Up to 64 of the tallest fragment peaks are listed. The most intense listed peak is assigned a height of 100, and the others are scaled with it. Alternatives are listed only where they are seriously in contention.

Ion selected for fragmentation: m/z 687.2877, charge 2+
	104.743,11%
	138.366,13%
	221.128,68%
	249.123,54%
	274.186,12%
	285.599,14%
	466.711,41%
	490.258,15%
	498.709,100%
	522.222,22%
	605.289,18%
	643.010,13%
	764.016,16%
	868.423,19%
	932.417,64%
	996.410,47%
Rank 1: TFEPM[+15.9949]M[+15.9949]DSEVR - very strong
PTMs: oxidation on M5 and oxidation on M6 | Theoretical neutral mass: 1372.5639 Da | Precursor mass error: -2.2 ppm | Matched intensity: 79% | Bonds covered: 5 of 10 | Protein's organism: Eubacterium maltosivorans | Neutral mass: 1372.561 Da | Stretches of unproven order: T1-F2, P4-M6, S8-E9, V10-R11
What each peak is: 221.128 is a2; 249.123 is b2; 274.186 is y2; 466.711 is y8-CH4SO²⁺; 490.258 is y4; 498.709 is y8²⁺; 605.289 is y5; 932.417 is y8-CH4SO; 996.410 is y8

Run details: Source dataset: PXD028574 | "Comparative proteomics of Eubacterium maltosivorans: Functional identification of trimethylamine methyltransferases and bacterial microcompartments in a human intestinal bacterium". Species sampled: Eubacterium maltosivorans. The sample: material: cells; medium: basal medium with 2.5 g/L peptone and 2.5 g/L yeast extract; time: late exponential phase. Proteolytic enzyme: trypsin. Fragment spectra were generated by HCD and measured on Orbitrap Exploris 480.